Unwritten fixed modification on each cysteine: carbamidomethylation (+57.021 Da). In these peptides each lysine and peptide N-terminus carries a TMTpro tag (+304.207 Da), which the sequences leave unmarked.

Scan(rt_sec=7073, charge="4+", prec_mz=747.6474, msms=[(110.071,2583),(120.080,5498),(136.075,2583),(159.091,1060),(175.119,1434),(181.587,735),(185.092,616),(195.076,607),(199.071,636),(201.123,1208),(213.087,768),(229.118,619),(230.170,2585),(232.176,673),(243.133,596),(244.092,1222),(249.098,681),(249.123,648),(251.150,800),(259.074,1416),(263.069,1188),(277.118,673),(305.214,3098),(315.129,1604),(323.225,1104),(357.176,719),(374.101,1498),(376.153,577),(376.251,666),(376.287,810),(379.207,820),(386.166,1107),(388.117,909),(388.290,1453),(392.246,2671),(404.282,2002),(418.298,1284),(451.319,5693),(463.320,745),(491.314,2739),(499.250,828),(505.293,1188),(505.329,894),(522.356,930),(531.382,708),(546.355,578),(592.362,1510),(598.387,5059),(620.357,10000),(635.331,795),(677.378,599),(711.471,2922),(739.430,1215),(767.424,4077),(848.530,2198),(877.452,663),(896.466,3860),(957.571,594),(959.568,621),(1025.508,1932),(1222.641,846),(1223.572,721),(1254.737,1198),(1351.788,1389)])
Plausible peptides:
* SVEFEEM[+15.9949]DILDQAALQHLFK (0.99)
Mods: oxidation on M7
Formula: C122[13C]14H213N27[15N]4O41S
Monoisotopic mass: 2986.5607 Da
Matched intensity: 66%
Cleavages seen: 10 of 19
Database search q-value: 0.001
Protein match: UDP-glucose 4-epimerase (Gale, Q8R059)
Location: 58-77
Protein's organism: Mus musculus
Measured neutral mass: 2986.560 Da
Stretches of unproven order: M7-Q16
Explained peaks:
y1: 451.32
y2: 598.39
y3: 711.47
y4: 848.53
b1: 392.25
b2: 491.31
b3: 620.36
b4: 767.42
b5: 896.47
b6: 1025.51
y5-NH3: 959.57
b8-CH4SO: 1223.57
a2: 463.32
a3: 592.36
a4: 739.43
internal VE-CO: 201.12
internal VE: 229.12
internal DQ: 244.09
internal EF-CO: 249.12
internal HL: 251.15
internal M[+15.9949]D: 263.07
internal EF: 277.12
internal DQA: 315.13
internal LDQ: 357.18
internal M[+15.9949]DI: 376.15
internal LQH: 379.21
internal DQAA: 386.17
imm H: 110.07
imm F: 120.08
whole tag: 305.21

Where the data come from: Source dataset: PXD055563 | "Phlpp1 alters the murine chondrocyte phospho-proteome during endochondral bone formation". In terms of species, the sample is from Mus musculus. Conditions of this sample: material: chondrocytes; extract: total protein (unenriched); fraction: 02. The digest was prepared with trypsin. Acquisition instrument: Orbitrap Fusion Lumos.